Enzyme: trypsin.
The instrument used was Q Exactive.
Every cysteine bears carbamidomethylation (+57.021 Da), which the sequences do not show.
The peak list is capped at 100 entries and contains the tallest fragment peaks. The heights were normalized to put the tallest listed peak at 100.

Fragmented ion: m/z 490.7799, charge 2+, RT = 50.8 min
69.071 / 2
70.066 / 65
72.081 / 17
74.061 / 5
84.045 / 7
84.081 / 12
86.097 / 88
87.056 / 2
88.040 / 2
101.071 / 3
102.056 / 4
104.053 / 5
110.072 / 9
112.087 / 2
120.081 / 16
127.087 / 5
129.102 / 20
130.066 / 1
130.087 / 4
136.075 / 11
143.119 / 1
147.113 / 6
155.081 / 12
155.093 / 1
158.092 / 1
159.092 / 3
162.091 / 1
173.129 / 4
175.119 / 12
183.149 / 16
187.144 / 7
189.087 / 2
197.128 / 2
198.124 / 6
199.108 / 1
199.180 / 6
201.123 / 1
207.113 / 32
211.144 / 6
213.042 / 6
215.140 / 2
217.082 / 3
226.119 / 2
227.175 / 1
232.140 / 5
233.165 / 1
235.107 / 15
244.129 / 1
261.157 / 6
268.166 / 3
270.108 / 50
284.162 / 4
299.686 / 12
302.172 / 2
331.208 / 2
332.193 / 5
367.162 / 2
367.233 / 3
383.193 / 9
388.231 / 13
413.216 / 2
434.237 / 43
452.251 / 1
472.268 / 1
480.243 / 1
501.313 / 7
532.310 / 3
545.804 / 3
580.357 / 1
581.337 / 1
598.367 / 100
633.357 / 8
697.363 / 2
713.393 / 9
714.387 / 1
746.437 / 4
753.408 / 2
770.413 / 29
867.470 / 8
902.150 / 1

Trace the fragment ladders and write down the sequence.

Charge 2+ and m/z 490.7799 put the neutral mass of the precursor at 979.545 Da.

y ions in order from the C-terminus, measured from water plus a proton (19.018):
y1 175.119: +156.101 = R
y2 232.140: +57.021 = G
y3 331.208: +99.068 = V
y4 388.231: +57.023 = G
y5 501.313: +113.082 = L/I
y6 598.367: +97.054 = P
y7 713.393: +115.026 = D
y8 770.413: +57.020 = G
y9 867.470: +97.057 = P
From the last y ion to the intact peptide (MH+): 113.08 = L/I

b-ion series, N-terminus onward, starting at 1.007 (a proton):
b2 211.144: +210.137 = possibly L/I + P
b3 268.166: +57.022 = G
b4 383.193: +115.027 = D
b5 480.243: +97.050 = P

The peptide that matches is LPGDPLGVGR, with a calculated mass of 979.545 Da. The ladders do not distinguish L from I.

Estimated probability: 99%
Marked peaks: 175.119 [y1]; 232.140 [y2]; 331.208 [y3]; 388.231 [y4]; 501.313 [y5]; 598.367 [y6]; 299.686 [y6²⁺]; 713.393 [y7]; 770.413 [y8]; 867.470 [y9]; 434.237 [y9²⁺]; 211.144 [b2]; 268.166 [b3]; 383.193 [b4]; 480.243 [b5]; 158.092 [y1-NH3]; 581.337 [y6-NH3]; 183.149 [a2]; 452.251 [a5]; 127.087 [PG-CO internal]; 155.081 [PG internal]; 270.108 [PGD internal]; 367.162 [PGDP internal]; 367.233 [PLGV internal]; 70.066 [immonium P]; 72.081 [immonium V]; 86.097 [immonium L/I]; 88.040 [immonium D]; 112.087 [immonium R-NH3]
Looks chimeric with: SFITSIANK (2+), giving 147.113 [y1]; 235.107 [b2]; 261.157 [y2]; 332.193 [y3]; 532.310 [y5]; 633.357 [y6]; 746.437 [y7]